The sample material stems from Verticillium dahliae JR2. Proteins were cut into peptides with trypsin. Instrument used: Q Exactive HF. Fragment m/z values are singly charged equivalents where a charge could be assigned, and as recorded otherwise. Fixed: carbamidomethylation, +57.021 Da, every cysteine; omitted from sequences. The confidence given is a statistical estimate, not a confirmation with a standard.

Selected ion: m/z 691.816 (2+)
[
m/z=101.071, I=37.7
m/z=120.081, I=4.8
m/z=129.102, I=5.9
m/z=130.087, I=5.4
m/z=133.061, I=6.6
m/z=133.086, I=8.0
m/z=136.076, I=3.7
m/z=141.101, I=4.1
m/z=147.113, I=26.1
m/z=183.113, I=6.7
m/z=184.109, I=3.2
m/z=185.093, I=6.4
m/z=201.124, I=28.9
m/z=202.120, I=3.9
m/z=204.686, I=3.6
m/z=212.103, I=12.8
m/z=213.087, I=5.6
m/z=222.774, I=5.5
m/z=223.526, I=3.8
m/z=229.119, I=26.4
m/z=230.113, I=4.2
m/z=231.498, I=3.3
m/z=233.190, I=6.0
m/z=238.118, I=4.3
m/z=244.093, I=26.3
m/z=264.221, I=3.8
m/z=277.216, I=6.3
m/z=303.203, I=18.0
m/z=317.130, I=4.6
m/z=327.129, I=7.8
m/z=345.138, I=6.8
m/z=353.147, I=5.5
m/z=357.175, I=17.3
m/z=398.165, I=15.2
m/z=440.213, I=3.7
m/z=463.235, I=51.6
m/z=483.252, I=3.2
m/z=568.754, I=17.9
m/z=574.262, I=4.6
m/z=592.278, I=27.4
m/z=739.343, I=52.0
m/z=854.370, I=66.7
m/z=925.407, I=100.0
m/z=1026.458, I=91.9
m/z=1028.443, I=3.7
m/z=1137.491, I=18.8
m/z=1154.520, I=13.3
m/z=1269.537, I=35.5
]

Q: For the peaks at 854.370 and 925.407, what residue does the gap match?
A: For a gap of 71.037, the match is alanine (A), with residue mass 71.037.

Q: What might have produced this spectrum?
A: IDQTADFECGVK (confidence 99%)

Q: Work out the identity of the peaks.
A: y8 at 925.407 | y9 at 1026.458 | y7 at 854.370 | y6 at 739.343 | y4 at 463.235 | imm Q at 101.071 | y11 at 1269.537 | a2 at 201.124 | y5 at 592.278 | b2 at 229.119 | internal DQ at 244.093 | y1 at 147.113 | y10-NH3 at 1137.491 | y3 at 303.203 | y10-H2O++ at 568.754 | b3 at 357.175 | y10 at 1154.520 | internal QT-H2O at 212.103 | internal DQT-H2O at 327.129 | internal DQT at 345.138 | y1-H2O at 129.102 | y1-NH3 at 130.087 | imm F at 120.081 | internal CGV at 317.130 | y5-H2O at 574.262 | internal QT at 230.113 | internal QT-CO at 202.120 | b4-H2O at 440.213

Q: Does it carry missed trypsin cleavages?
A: No missed cleavages.

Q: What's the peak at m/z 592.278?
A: That's y5 at m/z 592.278, in other words the last 5 residues (ECGVK), charge 1+.

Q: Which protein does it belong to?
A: ATP citrate synthase (VDGE_06973, A0A444SB98), residues 286 to 297; it is shared, with other genes numbering 1.

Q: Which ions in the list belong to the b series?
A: b2 and b3.